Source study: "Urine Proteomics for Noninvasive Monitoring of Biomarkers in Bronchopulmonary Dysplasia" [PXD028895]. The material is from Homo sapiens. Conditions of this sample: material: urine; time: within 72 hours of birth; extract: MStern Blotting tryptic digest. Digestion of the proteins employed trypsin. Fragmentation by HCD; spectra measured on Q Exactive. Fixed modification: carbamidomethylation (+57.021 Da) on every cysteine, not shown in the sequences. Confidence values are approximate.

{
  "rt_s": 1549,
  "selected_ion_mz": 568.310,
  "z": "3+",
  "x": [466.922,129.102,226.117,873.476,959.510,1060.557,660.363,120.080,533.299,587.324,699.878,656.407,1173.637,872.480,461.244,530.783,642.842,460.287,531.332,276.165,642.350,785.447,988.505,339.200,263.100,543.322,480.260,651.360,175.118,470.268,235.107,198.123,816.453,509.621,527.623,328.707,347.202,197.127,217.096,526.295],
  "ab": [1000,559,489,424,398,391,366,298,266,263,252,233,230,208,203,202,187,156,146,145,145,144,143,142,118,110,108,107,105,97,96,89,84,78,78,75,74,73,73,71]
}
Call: EKTKLGSSSEIEVPAK
Reliability: 90%
PTMs: none
Theoretical neutral mass: 1701.9149 Da
Share of listed intensity explained: 17%
Bond coverage: 5 of 15
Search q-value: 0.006
Source protein: MICOS complex subunit MIC27 (APOOL, Q6UXV4)
Protein positions: 197-212
Assignments:
543.322  y5
656.407  y6 +I
328.707  y6²⁺
785.447  y7 +E
872.480  y8 +S
959.510  y9 +S
480.260  y9²⁺
526.295  y5-NH3
470.268  b4-NH3